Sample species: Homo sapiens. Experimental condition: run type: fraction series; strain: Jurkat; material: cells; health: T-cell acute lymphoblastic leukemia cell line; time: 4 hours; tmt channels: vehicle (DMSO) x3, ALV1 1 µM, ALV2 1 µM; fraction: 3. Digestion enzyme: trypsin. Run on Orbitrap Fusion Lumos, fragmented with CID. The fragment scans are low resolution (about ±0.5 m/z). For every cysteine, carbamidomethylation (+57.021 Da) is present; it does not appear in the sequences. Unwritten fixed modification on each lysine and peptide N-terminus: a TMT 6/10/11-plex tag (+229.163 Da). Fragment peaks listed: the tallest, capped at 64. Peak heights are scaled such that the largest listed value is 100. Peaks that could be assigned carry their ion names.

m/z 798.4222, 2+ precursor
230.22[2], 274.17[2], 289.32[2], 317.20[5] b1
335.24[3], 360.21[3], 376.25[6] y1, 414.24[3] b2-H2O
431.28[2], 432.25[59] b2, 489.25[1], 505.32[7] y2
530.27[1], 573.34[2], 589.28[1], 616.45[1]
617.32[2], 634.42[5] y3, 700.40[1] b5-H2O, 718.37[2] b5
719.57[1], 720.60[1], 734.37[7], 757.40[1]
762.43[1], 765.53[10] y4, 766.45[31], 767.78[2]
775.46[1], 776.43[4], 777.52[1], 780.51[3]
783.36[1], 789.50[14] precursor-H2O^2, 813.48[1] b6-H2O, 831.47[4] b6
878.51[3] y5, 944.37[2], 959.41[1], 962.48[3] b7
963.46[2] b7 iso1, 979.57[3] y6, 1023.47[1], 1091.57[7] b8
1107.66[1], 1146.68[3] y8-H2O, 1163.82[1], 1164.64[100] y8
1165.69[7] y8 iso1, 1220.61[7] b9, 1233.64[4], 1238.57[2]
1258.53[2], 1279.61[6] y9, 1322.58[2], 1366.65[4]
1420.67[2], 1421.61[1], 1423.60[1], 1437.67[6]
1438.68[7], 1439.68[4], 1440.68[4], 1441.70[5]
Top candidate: SN[Deamidated]GQTIMEEK
Posterior probability: 90%
Modifications: deamidation on N2
Calculated monoisotopic mass: 1594.8278 Da
Cleavages seen: 8 of 9
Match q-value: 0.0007
Protein: Rho guanine nucleotide exchange factor 6 (ARHGEF6, Q15052)
Species: Homo sapiens
Precursor neutral mass: 1594.830 Da